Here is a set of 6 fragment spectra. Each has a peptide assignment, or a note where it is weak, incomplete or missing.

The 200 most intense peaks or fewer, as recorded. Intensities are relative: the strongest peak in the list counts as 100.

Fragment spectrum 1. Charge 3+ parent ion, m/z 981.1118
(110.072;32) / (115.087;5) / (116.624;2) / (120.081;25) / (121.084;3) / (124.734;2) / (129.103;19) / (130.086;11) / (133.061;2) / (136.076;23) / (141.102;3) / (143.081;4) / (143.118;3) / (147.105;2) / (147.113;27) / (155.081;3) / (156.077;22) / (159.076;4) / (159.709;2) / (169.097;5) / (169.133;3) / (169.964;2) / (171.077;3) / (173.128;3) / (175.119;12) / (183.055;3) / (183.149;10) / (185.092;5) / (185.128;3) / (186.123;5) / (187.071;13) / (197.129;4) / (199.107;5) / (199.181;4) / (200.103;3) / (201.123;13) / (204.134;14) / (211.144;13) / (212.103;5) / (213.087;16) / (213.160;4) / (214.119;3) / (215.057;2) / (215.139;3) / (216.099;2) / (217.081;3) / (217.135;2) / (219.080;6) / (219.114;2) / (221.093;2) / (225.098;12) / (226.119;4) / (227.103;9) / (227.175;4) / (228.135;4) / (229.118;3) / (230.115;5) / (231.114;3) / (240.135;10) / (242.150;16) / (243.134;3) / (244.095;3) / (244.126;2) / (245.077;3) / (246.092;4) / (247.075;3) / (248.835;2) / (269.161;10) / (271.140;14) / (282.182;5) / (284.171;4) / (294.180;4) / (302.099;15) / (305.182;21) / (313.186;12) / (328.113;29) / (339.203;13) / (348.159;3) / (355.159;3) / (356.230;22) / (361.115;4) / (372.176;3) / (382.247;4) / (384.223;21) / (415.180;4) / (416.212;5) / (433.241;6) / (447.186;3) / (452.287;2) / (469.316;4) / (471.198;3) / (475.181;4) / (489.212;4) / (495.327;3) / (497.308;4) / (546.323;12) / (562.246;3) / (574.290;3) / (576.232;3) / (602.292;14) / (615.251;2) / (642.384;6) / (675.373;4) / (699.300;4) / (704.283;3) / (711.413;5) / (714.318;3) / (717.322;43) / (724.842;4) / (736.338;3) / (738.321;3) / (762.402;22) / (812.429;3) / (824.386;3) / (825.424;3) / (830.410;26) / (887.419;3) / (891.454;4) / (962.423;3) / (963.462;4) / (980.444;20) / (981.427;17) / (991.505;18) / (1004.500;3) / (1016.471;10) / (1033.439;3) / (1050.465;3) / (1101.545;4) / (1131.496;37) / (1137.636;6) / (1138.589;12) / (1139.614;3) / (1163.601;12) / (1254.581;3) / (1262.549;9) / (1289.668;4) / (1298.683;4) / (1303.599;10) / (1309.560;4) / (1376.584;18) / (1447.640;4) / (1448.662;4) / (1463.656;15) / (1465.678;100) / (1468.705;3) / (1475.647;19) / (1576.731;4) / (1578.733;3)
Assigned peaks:
147.11	y1 +K
204.13	y2 +G
305.18	y3 +T
433.24	y4 +Q
546.32	y5 +L
675.37	y6 +E
762.40	y7 +S
991.51	y9 +TQ
1138.59	y10 +F
1465.68	y13 +PDD
225.10	b2 +HS
489.21	b4 +TY
602.29	b5 +L
717.32	b6 +D
830.41	b7 +I
887.42	b8 +G
1016.47	b9 +E
1131.50	b10 +D
1262.55	b11 +M
1376.58	b12 +N
1475.65	b13 +V
738.32	b13²⁺
129.10	y1-H2O
130.09	y1-NH3
186.12	y2-H2O
416.21	y4-NH3
1448.66	y13-NH3
724.84	y13-NH3²⁺
471.20	b4-H2O
699.30	b6-H2O
1309.56	b23-H2O²⁺
159.08	int. TG
169.13	int. VP-CO
185.09	int. PD-CO
187.07	int. GE
197.13	int. VP
201.12	int. LD-CO
212.10	int. TQ-H2O
213.09	int. PD
214.12	int. NV
215.14	int. EL-CO
216.10	int. QS
217.08	int. SE
219.08	int. DM-CO
229.12	int. LD
230.12	int. TQ
242.15	int. LQ
243.13	int. EL
245.08	int. ED
246.09	int. MN
247.08	int. DM
302.10	int. GED
328.11	int. PDD
361.12	int. DMN
415.18	int. DIGE
475.18	int. PDDF
576.23	int. PDDFT
110.07	imm(H)
120.08	imm(F)
136.08	imm(Y)
121.08	imm(F)+i
Likeliest peptide: HSTYLDIGEDMNVPDDFTQSELQTGK picked at isotope +1
ID confidence: very high, 99%
Next best: none in contention
Modifications: none
Cleavages seen: 20 of 25
Neutral mass: 2940.314 Da (M+1 peak)

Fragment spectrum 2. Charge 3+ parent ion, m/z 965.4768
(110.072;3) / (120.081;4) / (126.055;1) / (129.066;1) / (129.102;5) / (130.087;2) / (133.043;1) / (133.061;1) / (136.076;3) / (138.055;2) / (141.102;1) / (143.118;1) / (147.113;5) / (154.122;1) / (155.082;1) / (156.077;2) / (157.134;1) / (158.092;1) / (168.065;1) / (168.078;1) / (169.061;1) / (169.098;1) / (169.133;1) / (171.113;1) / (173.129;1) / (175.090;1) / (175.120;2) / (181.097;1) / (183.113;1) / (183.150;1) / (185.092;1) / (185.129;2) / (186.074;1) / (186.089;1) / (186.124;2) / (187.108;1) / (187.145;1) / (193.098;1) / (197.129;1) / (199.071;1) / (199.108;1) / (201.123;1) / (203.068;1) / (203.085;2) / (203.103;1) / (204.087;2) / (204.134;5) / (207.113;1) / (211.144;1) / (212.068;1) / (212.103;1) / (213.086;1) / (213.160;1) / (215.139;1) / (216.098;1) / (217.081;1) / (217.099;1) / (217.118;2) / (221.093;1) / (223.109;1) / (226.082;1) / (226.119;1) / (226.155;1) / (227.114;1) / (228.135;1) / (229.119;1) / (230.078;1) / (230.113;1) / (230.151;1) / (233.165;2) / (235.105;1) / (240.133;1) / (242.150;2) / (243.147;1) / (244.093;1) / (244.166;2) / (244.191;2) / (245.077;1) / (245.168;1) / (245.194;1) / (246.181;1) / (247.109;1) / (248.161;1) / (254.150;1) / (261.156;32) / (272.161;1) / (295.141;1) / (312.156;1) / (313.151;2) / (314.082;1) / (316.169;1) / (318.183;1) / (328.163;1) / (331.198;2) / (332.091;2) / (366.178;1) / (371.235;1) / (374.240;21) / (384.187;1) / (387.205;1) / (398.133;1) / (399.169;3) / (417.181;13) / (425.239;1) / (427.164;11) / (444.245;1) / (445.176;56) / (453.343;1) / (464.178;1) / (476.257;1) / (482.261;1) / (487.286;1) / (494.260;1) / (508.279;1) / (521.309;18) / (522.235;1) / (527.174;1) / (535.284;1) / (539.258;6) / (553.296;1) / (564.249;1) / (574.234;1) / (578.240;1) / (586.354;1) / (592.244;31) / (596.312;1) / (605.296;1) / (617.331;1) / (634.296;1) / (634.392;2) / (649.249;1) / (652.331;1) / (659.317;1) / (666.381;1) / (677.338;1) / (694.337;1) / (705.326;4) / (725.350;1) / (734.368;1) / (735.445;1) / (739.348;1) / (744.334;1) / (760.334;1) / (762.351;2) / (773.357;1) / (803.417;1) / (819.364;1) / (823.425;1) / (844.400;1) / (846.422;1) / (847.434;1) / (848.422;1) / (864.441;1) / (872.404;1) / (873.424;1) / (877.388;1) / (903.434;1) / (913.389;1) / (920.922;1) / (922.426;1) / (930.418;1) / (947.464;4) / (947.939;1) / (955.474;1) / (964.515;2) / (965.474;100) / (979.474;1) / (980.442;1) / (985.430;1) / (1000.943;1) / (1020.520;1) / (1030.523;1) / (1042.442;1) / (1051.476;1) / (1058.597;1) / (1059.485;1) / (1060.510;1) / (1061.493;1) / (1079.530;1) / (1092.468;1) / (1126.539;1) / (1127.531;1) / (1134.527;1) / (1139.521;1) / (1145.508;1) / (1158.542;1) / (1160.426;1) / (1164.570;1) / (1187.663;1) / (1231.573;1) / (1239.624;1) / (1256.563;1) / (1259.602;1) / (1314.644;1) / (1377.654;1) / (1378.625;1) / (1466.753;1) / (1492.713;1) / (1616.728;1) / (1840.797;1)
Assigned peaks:
147.11	y1 +K
261.16	y2 +N
374.24	y3 +L
521.31	y4 +F
384.19	y6²⁺ +MD
476.26	y8²⁺ +LA
445.18	b4
592.24	b5 +F
705.33	b6 +I
129.10	y1-H2O
130.09	y1-NH3
243.15	y2-H2O
212.07	b2-NH3
427.16	b4-H2O
574.23	b5-H2O
157.13	int. LA-CO
175.09	int. AM-CO
185.13	int. LA
199.07	int. DT-H2O
201.12	int. ID-CO
203.09	int. AM
217.08	int. DT
228.14	int. LN
229.12	int. ID
230.08	int. ND
316.17	int. LAM
120.08	imm(F)
Likeliest peptide: NNDTFIDMRIFSFDLILAMDFLNK picked at isotope +1
ID confidence: very low, 30%
Next best: none in contention
Neutral mass: 2893.409 Da (M+1 peak)

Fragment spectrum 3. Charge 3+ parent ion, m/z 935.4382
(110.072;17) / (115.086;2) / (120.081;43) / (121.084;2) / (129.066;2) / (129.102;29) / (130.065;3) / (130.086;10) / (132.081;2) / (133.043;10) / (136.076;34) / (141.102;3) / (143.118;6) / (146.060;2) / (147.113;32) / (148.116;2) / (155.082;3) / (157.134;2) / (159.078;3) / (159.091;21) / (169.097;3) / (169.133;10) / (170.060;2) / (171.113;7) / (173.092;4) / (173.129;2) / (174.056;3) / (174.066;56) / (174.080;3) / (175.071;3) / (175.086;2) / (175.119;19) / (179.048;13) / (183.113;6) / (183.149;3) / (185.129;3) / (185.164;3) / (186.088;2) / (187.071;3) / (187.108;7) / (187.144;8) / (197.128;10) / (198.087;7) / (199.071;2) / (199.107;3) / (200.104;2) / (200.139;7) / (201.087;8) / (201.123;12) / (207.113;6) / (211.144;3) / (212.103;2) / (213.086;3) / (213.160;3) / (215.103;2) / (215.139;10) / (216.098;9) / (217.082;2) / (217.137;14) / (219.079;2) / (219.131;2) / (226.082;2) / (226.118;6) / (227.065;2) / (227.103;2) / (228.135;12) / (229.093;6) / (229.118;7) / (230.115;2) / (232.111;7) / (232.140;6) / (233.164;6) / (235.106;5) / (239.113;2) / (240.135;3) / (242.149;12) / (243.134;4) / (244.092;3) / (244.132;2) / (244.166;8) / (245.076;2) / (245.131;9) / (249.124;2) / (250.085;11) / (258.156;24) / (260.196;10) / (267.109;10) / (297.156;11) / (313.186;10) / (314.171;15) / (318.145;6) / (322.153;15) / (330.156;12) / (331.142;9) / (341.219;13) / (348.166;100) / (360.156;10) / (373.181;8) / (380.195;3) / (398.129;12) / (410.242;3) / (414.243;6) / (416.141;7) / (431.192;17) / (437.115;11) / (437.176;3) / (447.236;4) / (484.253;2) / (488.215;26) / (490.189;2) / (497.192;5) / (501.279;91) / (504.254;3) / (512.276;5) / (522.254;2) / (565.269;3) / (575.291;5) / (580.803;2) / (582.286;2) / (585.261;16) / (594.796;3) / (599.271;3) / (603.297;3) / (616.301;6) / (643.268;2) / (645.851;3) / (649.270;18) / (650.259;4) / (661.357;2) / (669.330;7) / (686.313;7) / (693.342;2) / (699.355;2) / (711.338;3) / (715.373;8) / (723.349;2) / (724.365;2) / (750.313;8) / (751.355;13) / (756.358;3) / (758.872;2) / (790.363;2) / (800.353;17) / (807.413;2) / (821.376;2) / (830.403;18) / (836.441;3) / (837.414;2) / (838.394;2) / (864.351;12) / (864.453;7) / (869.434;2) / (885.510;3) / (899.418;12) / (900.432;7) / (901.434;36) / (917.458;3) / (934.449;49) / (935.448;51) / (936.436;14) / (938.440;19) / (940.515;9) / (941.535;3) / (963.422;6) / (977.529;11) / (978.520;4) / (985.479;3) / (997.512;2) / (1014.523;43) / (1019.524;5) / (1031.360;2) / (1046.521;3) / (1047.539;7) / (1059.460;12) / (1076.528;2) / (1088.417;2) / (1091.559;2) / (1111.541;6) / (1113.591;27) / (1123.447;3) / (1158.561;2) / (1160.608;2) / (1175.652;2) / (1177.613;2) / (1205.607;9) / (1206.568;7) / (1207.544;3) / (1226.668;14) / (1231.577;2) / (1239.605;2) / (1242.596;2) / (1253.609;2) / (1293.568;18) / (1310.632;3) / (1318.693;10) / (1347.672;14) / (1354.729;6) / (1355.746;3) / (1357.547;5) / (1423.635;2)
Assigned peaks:
175.12	y1 +R
322.15	y2 +M[Oxidation]
437.18	y3 +D
649.27	y5 +PD
750.31	y6 +T
864.35	y7 +N
963.42	y8 +V
1123.45	y9 +C[Carbamidomethyl]
1357.55	y11 +SF
751.36	b7
864.45	b8 +I
977.53	b9 +I
1091.56	b11 +GG
1205.61	b12 +N
603.30	b12²⁺
1318.69	b13 +I
258.16	y2-CH4SO
373.18	y3-CH4SO
585.26	y5-CH4SO
686.31	y6-CH4SO
800.35	y7-CH4SO
899.42	y8-CH4SO
1059.46	y9-CH4SO
1207.54	y21-H2O²⁺
594.80	b12-NH3²⁺
715.37	b14-NH3²⁺
758.87	b15-NH3²⁺
836.44	a8
1177.61	a12
110.07	imm(H)
120.08	imm(F)
133.04	imm(C(cam))
159.09	imm(W)
121.08	imm(F)+i
Likeliest peptide: WGGALEHIIGGNIQSFC[Carbamidomethyl]VNTPDDM[Oxidation]R picked at isotope +1
ID confidence: high, 95%
Next best: none in contention
Modifications: carbamidomethylation on C17 and oxidation on M24
Cleavages seen: 15 of 24
Neutral mass: 2803.293 Da (M+1 peak)

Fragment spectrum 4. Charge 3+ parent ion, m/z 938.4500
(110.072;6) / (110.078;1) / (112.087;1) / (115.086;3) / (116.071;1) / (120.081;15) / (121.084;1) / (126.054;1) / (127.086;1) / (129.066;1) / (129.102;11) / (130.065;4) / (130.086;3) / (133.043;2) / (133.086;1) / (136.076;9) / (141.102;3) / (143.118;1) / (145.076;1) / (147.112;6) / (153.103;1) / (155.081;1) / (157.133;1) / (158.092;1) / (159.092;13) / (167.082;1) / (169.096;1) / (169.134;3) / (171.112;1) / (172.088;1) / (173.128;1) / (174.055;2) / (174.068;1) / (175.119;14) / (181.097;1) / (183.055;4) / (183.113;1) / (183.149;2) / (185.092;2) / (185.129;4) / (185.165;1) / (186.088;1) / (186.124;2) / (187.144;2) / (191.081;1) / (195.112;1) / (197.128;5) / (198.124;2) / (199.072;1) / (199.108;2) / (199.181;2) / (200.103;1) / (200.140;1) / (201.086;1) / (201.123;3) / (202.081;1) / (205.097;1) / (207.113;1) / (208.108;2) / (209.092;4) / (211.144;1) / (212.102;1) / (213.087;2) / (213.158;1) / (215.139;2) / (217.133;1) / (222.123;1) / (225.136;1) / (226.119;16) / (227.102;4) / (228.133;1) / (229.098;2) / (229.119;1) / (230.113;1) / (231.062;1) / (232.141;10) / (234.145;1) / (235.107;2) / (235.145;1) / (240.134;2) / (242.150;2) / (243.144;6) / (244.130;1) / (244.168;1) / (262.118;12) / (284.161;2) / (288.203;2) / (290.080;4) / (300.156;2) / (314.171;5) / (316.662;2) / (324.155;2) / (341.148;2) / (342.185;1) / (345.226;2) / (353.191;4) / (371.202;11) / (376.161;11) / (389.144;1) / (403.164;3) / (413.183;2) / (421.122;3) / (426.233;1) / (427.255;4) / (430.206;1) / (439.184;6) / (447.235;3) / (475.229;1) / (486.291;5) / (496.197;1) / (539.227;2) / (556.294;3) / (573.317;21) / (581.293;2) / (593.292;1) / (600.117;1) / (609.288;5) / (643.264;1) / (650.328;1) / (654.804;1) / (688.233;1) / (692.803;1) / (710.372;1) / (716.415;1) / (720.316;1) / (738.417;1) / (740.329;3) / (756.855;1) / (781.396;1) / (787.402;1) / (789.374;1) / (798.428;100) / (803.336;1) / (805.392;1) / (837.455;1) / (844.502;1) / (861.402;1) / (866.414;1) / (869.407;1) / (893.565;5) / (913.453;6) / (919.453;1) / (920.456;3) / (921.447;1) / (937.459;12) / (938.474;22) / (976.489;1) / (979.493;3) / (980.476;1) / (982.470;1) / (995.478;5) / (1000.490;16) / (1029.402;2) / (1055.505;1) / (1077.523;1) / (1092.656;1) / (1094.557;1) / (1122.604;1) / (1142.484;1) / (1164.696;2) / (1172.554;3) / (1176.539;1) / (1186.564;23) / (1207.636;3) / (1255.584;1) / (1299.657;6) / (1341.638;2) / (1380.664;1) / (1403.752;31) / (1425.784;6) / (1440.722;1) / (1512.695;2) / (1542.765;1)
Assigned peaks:
175.12	y1 +R
232.14	y2 +G
345.23	y3 +L
573.32	y5 +PM
798.43	y7 +PQ
913.45	y8 +D
1000.49	y9 +S
1186.56	y10 +W
1299.66	y11 +L
650.33	y11²⁺
1172.55	y20²⁺
243.14	b2 +NK
371.20	b3 +Q
866.41	b8
979.49	b9 +I
1512.70	b13
756.86	b13²⁺
158.09	y1-NH3
556.29	y5-NH3
781.40	y7-NH3
982.47	y9-H2O
225.14	b2-H2O
226.12	b2-NH3
353.19	b3-H2O
143.12	int. GI-CO
171.11	int. GI
185.09	int. DP-CO
195.11	int. PP
199.11	int. PE-CO
209.09	int. PE-H2O
213.09	int. DP
227.10	int. PE
290.08	int. C[Carbamidomethyl]E
324.16	int. PPE
341.15	int. DPQ
342.19	int. PML
389.14	int. WSD
403.16	int. C[Carbamidomethyl]EL
421.12	int. MC[Carbamidomethyl]E
439.18	int. PPED
609.29	int. PPEDGI
112.09	imm(R-NH3)
133.04	imm(C(cam))
159.09	imm(W)
Likeliest peptide: NKQPPEDGIMC[Carbamidomethyl]ELLWSDPQPMLGR picked at isotope +2
ID confidence: very high, 99%
Next best: none in contention
Modifications: carbamidomethylation on C11
Cleavages seen: 14 of 23
Neutral mass: 2812.328 Da (M+2 peak)

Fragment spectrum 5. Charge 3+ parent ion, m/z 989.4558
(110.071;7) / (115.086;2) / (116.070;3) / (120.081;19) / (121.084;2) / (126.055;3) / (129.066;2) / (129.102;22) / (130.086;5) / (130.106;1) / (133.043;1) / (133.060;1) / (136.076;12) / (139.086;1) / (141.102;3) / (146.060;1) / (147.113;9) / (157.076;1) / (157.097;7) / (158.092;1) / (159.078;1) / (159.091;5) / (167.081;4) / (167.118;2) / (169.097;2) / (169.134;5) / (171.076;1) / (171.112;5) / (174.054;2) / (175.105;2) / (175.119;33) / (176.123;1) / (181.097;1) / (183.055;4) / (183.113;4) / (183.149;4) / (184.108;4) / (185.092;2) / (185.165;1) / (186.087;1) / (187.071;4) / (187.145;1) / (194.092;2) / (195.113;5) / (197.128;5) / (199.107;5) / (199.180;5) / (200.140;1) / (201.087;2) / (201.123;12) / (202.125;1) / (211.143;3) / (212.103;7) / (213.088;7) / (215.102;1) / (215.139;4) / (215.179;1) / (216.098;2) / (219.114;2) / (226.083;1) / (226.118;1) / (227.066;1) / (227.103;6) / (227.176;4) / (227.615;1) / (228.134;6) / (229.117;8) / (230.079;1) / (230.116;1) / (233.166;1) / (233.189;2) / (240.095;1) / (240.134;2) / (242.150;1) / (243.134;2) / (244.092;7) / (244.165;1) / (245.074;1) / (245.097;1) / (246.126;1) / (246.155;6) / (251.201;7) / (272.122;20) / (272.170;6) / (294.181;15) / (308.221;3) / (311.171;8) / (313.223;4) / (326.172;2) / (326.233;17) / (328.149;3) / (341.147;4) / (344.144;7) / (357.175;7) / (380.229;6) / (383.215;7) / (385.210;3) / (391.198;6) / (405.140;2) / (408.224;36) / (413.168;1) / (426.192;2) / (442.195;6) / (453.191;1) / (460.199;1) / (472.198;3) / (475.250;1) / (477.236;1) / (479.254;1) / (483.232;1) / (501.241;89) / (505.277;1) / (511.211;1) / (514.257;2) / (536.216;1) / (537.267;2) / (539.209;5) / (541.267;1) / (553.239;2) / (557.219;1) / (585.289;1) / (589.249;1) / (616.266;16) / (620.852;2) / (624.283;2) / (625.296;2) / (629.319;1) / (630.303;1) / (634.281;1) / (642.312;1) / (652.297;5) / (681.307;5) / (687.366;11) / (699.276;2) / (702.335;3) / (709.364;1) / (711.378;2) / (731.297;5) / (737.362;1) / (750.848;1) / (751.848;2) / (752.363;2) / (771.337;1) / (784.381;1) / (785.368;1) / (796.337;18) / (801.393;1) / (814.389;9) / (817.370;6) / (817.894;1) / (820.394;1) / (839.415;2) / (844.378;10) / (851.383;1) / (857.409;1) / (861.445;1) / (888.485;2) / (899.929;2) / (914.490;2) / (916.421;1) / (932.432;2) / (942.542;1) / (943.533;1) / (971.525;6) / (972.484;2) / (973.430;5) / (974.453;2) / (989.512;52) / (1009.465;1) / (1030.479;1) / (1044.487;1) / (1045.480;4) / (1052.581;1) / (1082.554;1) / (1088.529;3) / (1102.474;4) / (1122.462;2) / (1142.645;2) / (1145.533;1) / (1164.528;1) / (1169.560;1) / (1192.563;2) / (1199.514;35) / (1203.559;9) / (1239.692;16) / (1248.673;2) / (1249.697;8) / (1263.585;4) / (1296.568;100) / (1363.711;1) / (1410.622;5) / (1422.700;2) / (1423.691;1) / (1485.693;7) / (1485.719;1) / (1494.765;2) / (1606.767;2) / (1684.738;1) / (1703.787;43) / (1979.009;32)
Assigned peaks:
175.12	y1 +R
501.24	y4 +PND
616.27	y5 +D
731.30	y6 +D
844.38	y7 +I
973.43	y8 +E
1102.47	y9 +E
1199.51	y10 +P
1296.57	y11 +P
1410.62	y12 +N
1703.79	y15 +PPV
229.12	b2 +EV
344.14	b3 +N[Deamidated]
801.39	b8
1045.48	b10 +ED
1263.59	b12 +FA
158.09	y1-NH3
483.23	y4-H2O
413.17	b4-H2O
557.22	b6-H2O
784.38	b8-NH3
201.12	a2
141.10	int. AP-CO
167.12	int. PP-CO
169.10	int. AP
169.13	int. PV-CO
184.11	int. NP-CO
185.09	int. DP-CO
195.11	int. PP
197.13	int. PV
199.11	int. PE-CO
199.18	int. LL-CO
212.10	int. NP
213.09	int. DP
215.10	int. VN[Deamidated]
215.14	int. LE-CO
219.11	int. FA
227.07	int. ED-H2O
227.10	int. PE
227.18	int. LL
230.08	int. ND
243.13	int. LE
245.07	int. ED
294.18	int. PPV
311.17	int. PVN
408.22	int. PPVN
505.28	int. PPVNP
681.31	int. PPEEID
120.08	imm(F)
121.08	imm(F)+i
176.12	y1+i
202.13	a2+i
Likeliest peptide: EVN[Deamidated]SGSLLEDFAPPVNPPEEIDDPNDR
ID confidence: high, 95%
Next best: none in contention
Modifications: deamidation on N3
Cleavages seen: 15 of 26
Neutral mass: 2965.346 Da

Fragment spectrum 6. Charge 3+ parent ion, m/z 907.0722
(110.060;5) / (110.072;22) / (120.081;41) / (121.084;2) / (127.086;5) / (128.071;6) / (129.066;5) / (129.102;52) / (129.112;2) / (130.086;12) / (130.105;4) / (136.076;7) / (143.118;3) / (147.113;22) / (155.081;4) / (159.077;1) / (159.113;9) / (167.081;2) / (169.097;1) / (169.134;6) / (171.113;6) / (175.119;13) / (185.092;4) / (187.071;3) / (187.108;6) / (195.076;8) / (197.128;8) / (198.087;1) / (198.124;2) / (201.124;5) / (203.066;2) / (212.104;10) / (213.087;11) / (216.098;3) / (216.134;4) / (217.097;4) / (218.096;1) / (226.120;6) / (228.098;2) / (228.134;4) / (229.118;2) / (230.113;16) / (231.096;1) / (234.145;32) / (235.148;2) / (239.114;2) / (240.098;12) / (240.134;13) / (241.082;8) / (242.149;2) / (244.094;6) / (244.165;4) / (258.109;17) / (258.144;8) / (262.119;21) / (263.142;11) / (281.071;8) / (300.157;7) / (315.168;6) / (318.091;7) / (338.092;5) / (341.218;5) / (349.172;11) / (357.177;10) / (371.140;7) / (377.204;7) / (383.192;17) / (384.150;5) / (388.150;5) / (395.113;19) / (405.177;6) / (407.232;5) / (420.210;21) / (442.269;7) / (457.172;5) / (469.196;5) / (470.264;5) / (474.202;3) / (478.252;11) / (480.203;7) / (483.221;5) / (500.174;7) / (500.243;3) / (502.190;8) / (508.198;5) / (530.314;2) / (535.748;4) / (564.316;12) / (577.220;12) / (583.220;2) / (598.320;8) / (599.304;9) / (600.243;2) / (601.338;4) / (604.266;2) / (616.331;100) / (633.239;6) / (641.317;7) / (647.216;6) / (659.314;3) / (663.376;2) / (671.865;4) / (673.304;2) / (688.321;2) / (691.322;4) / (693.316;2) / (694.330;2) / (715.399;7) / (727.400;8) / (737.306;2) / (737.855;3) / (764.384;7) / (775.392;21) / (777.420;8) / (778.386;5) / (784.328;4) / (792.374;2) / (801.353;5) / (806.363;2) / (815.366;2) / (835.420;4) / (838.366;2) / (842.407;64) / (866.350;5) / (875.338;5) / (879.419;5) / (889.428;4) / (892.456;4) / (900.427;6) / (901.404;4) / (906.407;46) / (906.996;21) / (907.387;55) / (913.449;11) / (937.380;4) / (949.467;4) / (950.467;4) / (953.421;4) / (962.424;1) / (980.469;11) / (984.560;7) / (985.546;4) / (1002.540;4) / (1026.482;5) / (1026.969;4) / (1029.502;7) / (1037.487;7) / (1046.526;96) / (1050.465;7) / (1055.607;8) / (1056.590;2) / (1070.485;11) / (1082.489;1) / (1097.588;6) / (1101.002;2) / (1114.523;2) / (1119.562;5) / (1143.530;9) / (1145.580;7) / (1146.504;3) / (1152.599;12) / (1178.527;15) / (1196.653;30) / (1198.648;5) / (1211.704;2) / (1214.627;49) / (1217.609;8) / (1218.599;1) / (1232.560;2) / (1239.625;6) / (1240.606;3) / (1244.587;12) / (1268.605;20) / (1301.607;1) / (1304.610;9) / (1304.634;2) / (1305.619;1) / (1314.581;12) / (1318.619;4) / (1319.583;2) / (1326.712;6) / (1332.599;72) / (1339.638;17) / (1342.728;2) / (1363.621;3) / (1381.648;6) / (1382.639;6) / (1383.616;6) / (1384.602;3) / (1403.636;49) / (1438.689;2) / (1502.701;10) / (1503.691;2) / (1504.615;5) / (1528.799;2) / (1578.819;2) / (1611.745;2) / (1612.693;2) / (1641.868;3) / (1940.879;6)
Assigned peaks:
147.11	y1 +K
377.20	y3 +TE
478.25	y4 +T
641.32	y5 +Y
778.39	y6 +H
879.42	y7 +T
980.47	y8 +T
1143.53	y9 +Y
1244.59	y10 +T
1381.65	y11 +H
691.32	y11²⁺
1611.75	y13 +TE
806.36	y13²⁺
913.45	y15²⁺ +LT
1940.88	y16 +D
258.11	b2 +QE
405.18	b3 +F
129.10	y1-H2O
130.09	y1-NH3
258.14	y2-H2O
1363.62	y11-H2O
1026.48	y17-NH3²⁺
240.10	b2-H2O
241.08	b2-NH3
388.15	b3-NH3
502.19	b4-NH3
633.24	b5-NH3
875.34	b7-H2O
962.42	b16-NH3²⁺
230.11	a2
110.07	imm(H)
120.08	imm(F)
136.08	imm(Y)
121.08	imm(F)+i
130.11	y1-H2O+i
Likeliest peptide: QEFNMQDLTTEHTYTTHYTTEK picked at isotope +1
ID confidence: very high, 99%
Next best: none in contention
Modifications: none
Cleavages seen: 15 of 21
Neutral mass: 2718.195 Da (M+1 peak)

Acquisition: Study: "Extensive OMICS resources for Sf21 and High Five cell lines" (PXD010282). The study covers Spodoptera frugiperda and Trichoplusia ni. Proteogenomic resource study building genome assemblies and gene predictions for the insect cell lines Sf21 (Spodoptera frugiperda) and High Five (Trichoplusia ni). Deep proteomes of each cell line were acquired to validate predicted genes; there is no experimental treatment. Enzyme: trypsin. Note that fragments of known charge are reported as if singly charged.